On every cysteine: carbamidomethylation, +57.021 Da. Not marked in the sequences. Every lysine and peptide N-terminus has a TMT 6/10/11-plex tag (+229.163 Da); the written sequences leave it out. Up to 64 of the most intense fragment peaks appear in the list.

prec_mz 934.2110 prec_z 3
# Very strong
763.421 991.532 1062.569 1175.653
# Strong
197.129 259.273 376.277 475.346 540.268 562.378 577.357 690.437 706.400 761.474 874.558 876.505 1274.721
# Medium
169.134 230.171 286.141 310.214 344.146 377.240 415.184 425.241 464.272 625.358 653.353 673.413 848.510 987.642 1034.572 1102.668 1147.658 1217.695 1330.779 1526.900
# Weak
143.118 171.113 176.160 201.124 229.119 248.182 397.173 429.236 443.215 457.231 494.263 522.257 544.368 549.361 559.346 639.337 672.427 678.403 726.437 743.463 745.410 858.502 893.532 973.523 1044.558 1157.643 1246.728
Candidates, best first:
1. FSIEGLDALVPVLDDIIAQSVK [99%]
Elemental formula: C123[13C]8H216N26[15N]2O38
Monoisotopic mass: 2799.6039 Da
Precursor mass error: +2.6 ppm
Bond coverage: 20 of 21
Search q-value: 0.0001
Protein match: 2-oxoglutarate dehydrogenase E1 component (odhA, P23129)
Organism: Bacillus subtilis
Neutral mass: 2799.611 Da
Order not shown by the fragments: P11-V12
Identified fragments: GL-CO internal at 143.118, VP-CO internal at 169.134, GL internal at 171.113, VP internal at 197.129, SI internal at 201.124, LD internal at 229.119, whole tag at 230.171, GLD internal at 286.141, LVP internal at 310.214, LDD internal at 344.146, y1 at 376.277, b1 at 377.240, EGLD internal at 415.184, PVLD internal at 425.241, VLDD internal at 443.215, LDDI internal at 457.231, b2 at 464.272, y2 at 475.346, PVLDD internal at 540.268, y3-H2O at 544.368, a3 at 549.361, b3-H2O at 559.346, y3 at 562.378, b3 at 577.357, PVLDDI internal at 653.353, y4-H2O at 672.427, y4-NH3 at 673.413, a4 at 678.403, y4 at 690.437, b4 at 706.400, y5-H2O at 743.463, b5-H2O at 745.410, y5 at 761.474, b5 at 763.421, a6 at 848.510, b6-H2O at 858.502, y6 at 874.558, b6 at 876.505, b7-H2O at 973.523, y7 at 987.642, b7 at 991.532, a8 at 1034.572, b8-H2O at 1044.558, b8 at 1062.569, y8 at 1102.668, a9 at 1147.658, b9-H2O at 1157.643, b9 at 1175.653, y9 at 1217.695, a10 at 1246.728, b10 at 1274.721, y10 at 1330.779, y12 at 1526.900

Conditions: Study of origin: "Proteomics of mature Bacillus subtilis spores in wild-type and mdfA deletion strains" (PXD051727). Species of origin: Bacillus subtilis PY79. Experimental condition: strain: PY79; material: mature spores; extract: high pH reversed-phase peptide fraction; fraction: 6. Protease used: trypsin. Spectrometer: Orbitrap Fusion.